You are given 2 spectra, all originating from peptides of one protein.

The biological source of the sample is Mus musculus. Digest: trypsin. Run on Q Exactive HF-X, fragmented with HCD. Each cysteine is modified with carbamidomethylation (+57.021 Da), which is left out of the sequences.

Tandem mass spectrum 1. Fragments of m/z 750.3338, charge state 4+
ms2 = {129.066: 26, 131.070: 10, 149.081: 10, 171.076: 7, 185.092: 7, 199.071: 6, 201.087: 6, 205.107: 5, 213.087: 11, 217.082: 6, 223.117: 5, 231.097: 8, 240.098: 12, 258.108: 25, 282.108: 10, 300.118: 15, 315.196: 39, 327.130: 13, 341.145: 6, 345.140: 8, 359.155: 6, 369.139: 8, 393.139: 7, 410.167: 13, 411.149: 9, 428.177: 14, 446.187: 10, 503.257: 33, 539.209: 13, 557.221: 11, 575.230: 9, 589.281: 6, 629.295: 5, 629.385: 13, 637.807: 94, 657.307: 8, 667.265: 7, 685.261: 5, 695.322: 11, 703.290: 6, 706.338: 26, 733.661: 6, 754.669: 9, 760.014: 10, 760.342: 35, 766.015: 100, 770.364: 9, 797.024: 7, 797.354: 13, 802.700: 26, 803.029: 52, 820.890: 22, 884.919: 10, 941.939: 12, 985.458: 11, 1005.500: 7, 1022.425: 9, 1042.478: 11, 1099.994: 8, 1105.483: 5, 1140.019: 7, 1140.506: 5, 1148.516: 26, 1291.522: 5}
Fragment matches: 129.066 = b2 | 185.092 = internal PD-CO | 199.071 = internal ES-H2O | 201.087 = internal AE | 213.087 = internal PD | 217.082 = internal ES | 231.097 = internal TE | 240.098 = b3-H2O | 258.108 = b3 | 315.196 = y5++ | 327.130 = b4-H2O | 341.145 = internal QPD | 345.140 = b4 | 359.155 = internal TEQ | 428.177 = b5-H2O | 446.187 = b5 | 503.257 = y9++ | 557.221 = b6-H2O | 575.230 = b6 | 589.281 = y11++ | 629.295 = y12-NH3++ | 629.385 = y5 | 637.807 = y12++ | 657.307 = y18+++ | 695.322 = y19+++ | 703.290 = b7 | 706.338 = y13++ | 733.661 = y20+++ | 766.015 = y21+++ | 770.364 = y14++ | 820.890 = y15++ | 884.919 = y16++ | 941.939 = y17++ | 985.458 = y18++ | 1005.500 = y9 | 1042.478 = y19++ | 1099.994 = y20++ | 1148.516 = y21++
Proposed sequence: GAESTEQPDNSNQTQHPGDSSSDGLRQR [99%]

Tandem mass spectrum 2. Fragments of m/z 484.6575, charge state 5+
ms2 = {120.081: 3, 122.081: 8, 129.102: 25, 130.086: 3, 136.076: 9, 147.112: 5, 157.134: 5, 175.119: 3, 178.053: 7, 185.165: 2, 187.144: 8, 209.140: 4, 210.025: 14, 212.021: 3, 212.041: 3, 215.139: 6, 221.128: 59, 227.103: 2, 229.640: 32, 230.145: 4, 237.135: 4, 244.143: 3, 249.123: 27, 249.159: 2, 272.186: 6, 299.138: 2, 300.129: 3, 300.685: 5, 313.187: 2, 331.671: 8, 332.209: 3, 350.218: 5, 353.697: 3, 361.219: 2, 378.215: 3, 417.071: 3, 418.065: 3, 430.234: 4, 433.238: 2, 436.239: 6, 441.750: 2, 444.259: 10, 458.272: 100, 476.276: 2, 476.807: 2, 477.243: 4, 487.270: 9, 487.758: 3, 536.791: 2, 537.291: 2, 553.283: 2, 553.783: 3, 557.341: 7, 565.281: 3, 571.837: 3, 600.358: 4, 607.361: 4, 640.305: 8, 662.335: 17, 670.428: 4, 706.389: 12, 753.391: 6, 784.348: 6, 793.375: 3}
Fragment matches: 129.102 = y1-H2O | 130.086 = y1-NH3 | 147.112 = y1 | 209.140 = a2 | 237.135 = b2 | 244.143 = b4++ | 300.685 = b5++ | 331.671 = y6++ | 332.209 = b3-H2O | 350.218 = b3 | 430.234 = b7++ | 436.239 = y4 | 536.791 = b9++ | 537.291 = b9++ isotope | 553.283 = y10++ | 553.783 = y10++ isotope | 565.281 = y5 | 600.358 = b5 | 662.335 = y6 | 706.389 = b12++ | 793.375 = y7
Proposed sequence: HVLHLVCNVKNPSKMPETSTK [99%]

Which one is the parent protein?
Homocysteine-responsive endoplasmic reticulum-resident ubiquitin-like domain member 1 protein (Herpud1, Q9JJK5).

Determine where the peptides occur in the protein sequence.
HVLHLVCNVKNPSKMPETSTK (80-100), GAESTEQPDNSNQTQHPGDSSSDGLRQR (101-128).

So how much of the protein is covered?
The covered part amounts to 49 of 391 residues (13%).